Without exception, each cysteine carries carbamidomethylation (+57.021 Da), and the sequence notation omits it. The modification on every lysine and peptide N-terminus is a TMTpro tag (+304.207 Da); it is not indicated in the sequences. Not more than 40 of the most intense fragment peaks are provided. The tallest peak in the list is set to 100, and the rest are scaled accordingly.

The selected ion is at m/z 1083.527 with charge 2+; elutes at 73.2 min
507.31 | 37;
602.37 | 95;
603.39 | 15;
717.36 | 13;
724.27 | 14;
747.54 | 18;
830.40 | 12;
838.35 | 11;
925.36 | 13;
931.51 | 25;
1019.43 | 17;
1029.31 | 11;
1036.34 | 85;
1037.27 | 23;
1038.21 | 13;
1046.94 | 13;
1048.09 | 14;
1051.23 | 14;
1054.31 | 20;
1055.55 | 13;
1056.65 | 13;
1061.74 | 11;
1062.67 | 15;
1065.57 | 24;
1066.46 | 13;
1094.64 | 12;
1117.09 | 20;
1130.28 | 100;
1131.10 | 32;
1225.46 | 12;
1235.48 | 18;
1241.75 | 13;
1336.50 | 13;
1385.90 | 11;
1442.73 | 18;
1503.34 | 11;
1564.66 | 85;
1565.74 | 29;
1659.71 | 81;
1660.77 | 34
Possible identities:
- SDGCGGSFYTLDSLNLR (99%)
Elemental formula: C86[13C]7H145N23[15N]2O32S
Matched intensity: 52%
Organism: Homo sapiens
Neutral mass: 2165.039 Da
Stretches of unproven order: S1-D2, G3-C4, S13-R17
Annotated peaks: {"507.31": "b2", "602.37": "y5", "603.39": "y5 M+1", "717.36": "y6", "724.27": "b4", "830.40": "y7 or y15²⁺", "838.35": "b6", "925.36": "b7", "931.51": "y8", "1094.64": "y9", "1235.48": "b9", "1241.75": "y10", "1336.50": "b10", "1442.73": "y13", "1564.66": "b12", "1565.74": "b12 M+1", "1659.71": "y15", "1660.77": "y15 M+1"}

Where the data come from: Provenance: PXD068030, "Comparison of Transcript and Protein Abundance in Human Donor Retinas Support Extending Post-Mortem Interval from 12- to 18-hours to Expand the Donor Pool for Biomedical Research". This one is from Homo sapiens. The sample: material: retina (macular punch inferior to fovea); mixed in multiplex: post-mortem interval 12 h and 18 h, 7 donors; fraction: high pH fraction 26% acetonitrile. Protease: trypsin. Precursors were fragmented using CID; instrument: Orbitrap Eclipse. Low-resolution MS/MS; allow 0.5 m/z on fragment masses.